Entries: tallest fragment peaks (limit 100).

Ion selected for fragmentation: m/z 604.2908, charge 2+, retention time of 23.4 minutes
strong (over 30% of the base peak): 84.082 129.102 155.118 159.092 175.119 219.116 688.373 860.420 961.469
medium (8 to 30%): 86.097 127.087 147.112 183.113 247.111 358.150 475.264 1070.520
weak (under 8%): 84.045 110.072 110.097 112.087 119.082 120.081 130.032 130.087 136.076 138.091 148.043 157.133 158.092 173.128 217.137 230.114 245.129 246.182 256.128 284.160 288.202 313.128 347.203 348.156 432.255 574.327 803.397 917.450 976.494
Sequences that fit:
- M(+15.99)VTGDNVQTAR (0.99)
Error: +0.6 ppm; Share of listed intensity explained: 54%; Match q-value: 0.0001; Observed mass: 1206.567 Da
Peak labels: 84.045 (Q-NH3 immonium), 112.087 (R-NH3 immonium), 158.092 (y1-NH3), 175.119 (y1), 183.113 (b2-CH4SO), 219.116 (a2), 230.114 (internal QT), 247.111 (b2), 284.160 (b3-CH4SO), 347.203 (y3), 348.156 (b3), 475.264 (y4), 574.327 (y5), 688.373 (y6), 803.397 (y7), 860.420 (y8), 961.469 (y9)

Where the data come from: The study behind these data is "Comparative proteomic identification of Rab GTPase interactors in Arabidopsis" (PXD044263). organism=Arabidopsis thaliana. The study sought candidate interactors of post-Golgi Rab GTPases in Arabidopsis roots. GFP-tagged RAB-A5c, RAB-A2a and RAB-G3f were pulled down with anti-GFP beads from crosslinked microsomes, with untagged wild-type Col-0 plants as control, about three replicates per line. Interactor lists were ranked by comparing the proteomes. The protease used was trypsin. Source instrument: Q Exactive.